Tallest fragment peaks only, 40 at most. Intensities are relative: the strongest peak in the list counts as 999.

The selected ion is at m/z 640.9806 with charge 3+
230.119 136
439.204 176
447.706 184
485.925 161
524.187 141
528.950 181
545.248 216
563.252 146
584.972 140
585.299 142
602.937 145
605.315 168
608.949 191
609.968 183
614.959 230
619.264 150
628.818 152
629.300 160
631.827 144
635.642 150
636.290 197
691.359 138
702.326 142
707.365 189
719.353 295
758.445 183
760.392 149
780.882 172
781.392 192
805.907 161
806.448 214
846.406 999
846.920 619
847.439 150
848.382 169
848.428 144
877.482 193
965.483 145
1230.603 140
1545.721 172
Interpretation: TQMNELKDEINELTDK
Certainty: 90%
Runners-up: none
Modified residues: none
Chemical formula: C79H133N21O32S
Share of listed intensity explained: 25%
Bond coverage: 5 of 15
Marked peaks:
230.119 136 unassigned
439.204 176 unassigned
447.706 184 unassigned
485.925 161 unassigned
524.187 141 unassigned
528.950 181 unassigned
545.248 216 b9^2
563.252 146 unassigned
584.972 140 unassigned
585.299 142 unassigned
602.937 145 unassigned
605.315 168 y5
608.949 191 unassigned
609.968 183 unassigned
614.959 230 unassigned
619.264 150 unassigned
628.818 152 unassigned
629.300 160 unassigned
631.827 144 unassigned
635.642 150 unassigned
636.290 197 unassigned
691.359 138 unassigned
702.326 142 y6-NH3
707.365 189 unassigned
719.353 295 y6
758.445 183 unassigned
760.392 149 unassigned
780.882 172 y13^2
781.392 192 unassigned
805.907 161 unassigned
806.448 214 unassigned
846.406 999 y14^2
846.920 619 unassigned
847.439 150 unassigned
848.382 169 unassigned
848.428 144 unassigned
877.482 193 unassigned
965.483 145 unassigned
1230.603 140 unassigned
1545.721 172 unassigned

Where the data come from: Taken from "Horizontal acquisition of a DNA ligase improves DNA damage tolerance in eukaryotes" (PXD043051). The origin of the sample is Adineta vaga. Conditions of this sample: material: whole animal soluble protein extract. Digested with trypsin. The data come from timsTOF Pro.